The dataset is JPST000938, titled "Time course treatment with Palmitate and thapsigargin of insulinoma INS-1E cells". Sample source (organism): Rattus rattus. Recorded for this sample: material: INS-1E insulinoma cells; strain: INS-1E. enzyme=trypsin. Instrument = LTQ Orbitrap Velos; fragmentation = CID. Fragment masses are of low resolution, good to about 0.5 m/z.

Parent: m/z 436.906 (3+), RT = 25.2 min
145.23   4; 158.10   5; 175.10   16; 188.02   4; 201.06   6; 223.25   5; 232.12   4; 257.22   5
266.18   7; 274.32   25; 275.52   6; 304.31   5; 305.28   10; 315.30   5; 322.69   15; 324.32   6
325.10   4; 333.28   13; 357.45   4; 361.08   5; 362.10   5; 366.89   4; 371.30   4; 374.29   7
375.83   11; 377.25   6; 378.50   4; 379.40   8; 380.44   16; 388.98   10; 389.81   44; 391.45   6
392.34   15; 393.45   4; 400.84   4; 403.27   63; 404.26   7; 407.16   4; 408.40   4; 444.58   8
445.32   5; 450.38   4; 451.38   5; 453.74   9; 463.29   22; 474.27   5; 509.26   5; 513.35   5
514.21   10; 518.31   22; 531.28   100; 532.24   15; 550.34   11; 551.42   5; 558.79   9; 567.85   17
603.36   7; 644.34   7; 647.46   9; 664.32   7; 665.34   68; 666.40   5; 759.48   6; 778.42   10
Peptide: (itraq8)-SASDLQEVR
ID confidence: almost certain
Could also be: -
Modified residues: an iTRAQ 8-plex tag on the N-terminus
Bond coverage: 8 of 8
Order not fixed by the main ion series: none
Peak identities: 531.28 (y4), 665.34 (b4), 403.27 (y3), 389.81 (b5 2+), 274.32 (y2), 518.31 (b7 2+), 463.29 (b2), 567.85 (b8 2+), 380.44 (y6 2+), 175.10 (y1), 322.69 (y5 2+), 532.24 (y4 iso1), 392.34 (b1), 333.28 (b4 2+), 550.34 (b3), 778.42 (b5), 453.74 (b6 2+), 558.79 (b8-H2O 2+), 644.34 (y5), 266.18 (y4 2+), 404.26 (y3 iso1), 759.48 (y6), 551.42 (b3 iso1), 158.10 (y1-NH3), 666.40 (b4 iso1), 393.45 (b1 iso1)